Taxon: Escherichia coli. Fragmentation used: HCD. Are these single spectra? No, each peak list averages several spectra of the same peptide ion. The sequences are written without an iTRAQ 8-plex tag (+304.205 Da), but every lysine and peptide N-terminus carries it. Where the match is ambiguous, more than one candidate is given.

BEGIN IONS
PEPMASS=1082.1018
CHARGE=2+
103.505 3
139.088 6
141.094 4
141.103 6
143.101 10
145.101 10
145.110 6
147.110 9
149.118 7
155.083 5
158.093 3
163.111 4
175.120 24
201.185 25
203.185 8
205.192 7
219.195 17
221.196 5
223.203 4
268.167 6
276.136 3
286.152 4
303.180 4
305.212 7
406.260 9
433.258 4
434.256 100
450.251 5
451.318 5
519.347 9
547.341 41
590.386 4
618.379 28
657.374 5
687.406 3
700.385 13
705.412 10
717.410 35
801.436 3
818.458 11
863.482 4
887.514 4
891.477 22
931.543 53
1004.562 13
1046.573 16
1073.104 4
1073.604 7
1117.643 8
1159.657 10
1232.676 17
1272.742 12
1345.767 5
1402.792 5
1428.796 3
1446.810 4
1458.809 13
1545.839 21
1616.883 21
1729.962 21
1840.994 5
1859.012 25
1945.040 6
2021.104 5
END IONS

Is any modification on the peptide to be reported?
No reportable modification.

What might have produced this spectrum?
ELASGELIDLTPGLFQR - confident, 99%

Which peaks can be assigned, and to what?
* 175.120 = y1 +R
* 303.180 = y2 +Q
* 450.251 = y3 +F
* 717.410 = y6 +PGL
* 818.458 = y7 +T
* 931.543 = y8 +L
* 1046.573 = y9 +D
* 1159.657 = y10 +I
* 1272.742 = y11 +L
* 1458.809 = y13 +GE
* 1545.839 = y14 +S
* 1616.883 = y15 +A
* 1729.962 = y16 +L
* 434.256 = b1 +E
* 547.341 = b2 +L
* 618.379 = b3 +A
* 705.412 = b4 +S
* 891.477 = b6 +GE
* 1004.562 = b7 +L
* 1117.643 = b8 +I
* 1232.676 = b9 +D
* 1345.767 = b10 +L
* 1446.810 = b11 +T
* 158.093 = y1-NH3
* 286.152 = y2-NH3
* 700.385 = y6-NH3
* 801.436 = y7-NH3
* 687.406 = b4-H2O
* 1428.796 = b11-H2O
* 406.260 = a1
* 519.347 = a2
* 590.386 = a3
* 863.482 = a6
* 1073.104 = parent-H2O++
* 1073.604 = parent-NH3++
* 155.083 = internal PG
* 268.167 = internal PGL
* 276.136 = internal FQ
* 305.212 = cleaved tag

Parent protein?
HTH-type transcriptional regulator ArgP (argP, P0A8S1), residues 248 to 264.

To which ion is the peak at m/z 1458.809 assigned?
m/z 1458.809 corresponds to y13, i.e. the last 13 residues (GELIDLTPGLFQR), charge 1+.